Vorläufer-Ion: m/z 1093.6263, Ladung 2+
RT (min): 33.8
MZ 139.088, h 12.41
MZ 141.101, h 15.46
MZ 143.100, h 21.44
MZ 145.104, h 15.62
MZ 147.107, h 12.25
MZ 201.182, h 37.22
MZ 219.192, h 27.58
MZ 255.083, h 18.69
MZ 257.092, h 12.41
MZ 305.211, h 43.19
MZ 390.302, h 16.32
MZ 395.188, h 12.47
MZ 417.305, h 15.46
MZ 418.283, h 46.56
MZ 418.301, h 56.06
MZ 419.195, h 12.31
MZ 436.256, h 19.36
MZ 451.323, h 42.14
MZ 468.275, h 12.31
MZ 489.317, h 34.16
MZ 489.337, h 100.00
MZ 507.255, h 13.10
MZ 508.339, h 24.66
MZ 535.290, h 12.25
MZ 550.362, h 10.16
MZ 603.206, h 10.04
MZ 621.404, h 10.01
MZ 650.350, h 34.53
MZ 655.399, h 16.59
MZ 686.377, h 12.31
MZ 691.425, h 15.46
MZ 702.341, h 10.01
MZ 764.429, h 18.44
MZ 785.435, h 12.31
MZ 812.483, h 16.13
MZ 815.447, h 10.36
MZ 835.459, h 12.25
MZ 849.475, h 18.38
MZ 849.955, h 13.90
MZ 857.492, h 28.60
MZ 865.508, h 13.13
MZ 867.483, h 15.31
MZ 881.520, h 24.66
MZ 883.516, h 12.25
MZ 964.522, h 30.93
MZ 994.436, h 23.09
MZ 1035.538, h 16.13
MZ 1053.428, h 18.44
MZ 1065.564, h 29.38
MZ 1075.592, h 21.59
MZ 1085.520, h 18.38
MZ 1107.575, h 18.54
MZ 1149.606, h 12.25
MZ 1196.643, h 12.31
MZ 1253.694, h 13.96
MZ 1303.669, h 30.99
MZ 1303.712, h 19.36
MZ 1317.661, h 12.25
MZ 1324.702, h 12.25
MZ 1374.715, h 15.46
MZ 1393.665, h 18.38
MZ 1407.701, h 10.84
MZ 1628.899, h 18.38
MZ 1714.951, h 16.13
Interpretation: [iTRAQ8plex]-IAPPEAPVTGYMFGK[iTRAQ8plex]
Estimated probability: 99%
Mods: an iTRAQ 8-plex tag on the N-terminus and an iTRAQ 8-plex tag on K15
Elemental formula: C88[13C]14H160N22[15N]2O26S
Precursor error: +14.3 ppm
Share of listed intensity explained: 30%
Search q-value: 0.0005
Labelled peaks: 451.32 (y1 +K[iTRAQ8plex]), 508.34 (y2 +G), 655.40 (y3 +F), 1107.58 (y7), 1303.71 (y9 +PV), 1374.72 (y10 +A), 418.30 (b1 +[iTRAQ8plex]-I), 489.34 (b2 +A), 812.48 (b5 +PPE), 883.52 (b6 +A), 865.51 (b6-18), 390.30 (a1), 305.21 (tag ion)

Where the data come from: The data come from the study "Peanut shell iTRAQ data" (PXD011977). The sample is from Arachis hypogaea. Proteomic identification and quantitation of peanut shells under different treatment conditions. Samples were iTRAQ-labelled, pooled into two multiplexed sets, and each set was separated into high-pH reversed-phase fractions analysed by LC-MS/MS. Experimental condition: run type: fraction series; material: shell; extract: high-pH reversed-phase peptide fraction; itraq channels: mixed treatment conditions. The digestion used trypsin. The instrument used was TripleTOF 5600.